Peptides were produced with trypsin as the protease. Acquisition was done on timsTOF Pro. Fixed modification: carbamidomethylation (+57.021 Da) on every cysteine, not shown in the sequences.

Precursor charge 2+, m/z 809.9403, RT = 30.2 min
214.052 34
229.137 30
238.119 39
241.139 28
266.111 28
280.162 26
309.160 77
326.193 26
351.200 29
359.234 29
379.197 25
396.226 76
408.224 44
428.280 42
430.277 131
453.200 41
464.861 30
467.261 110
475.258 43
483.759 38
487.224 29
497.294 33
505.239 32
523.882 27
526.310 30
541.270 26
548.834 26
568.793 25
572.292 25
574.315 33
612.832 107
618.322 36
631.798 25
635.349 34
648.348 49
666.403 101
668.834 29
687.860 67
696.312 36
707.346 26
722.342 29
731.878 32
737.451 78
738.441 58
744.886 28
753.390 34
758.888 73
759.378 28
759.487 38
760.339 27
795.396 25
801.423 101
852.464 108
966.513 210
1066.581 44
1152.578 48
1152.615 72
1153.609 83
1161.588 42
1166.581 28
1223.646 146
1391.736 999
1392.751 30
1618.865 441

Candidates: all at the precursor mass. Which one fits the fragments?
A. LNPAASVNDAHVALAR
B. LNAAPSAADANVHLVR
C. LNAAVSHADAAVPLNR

A.

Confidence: very strong
Peak labels: y3 359.234 | y4 430.277 | y6 666.403 | y7 737.451 | y8 852.464 | y9 966.513 | y9^2+ 483.759 | y11 1152.615 | y12 1223.646 | y14 1391.736 | y15^2+ 753.390 | b4 396.226 | b5 467.261 | y14-17^2+ 687.860 | y15-17^2+ 744.886 | b4-17 379.197 | b7-18 635.349 | prec-17^2+ 801.423 | prec 1618.865 | y11 M+1 1153.609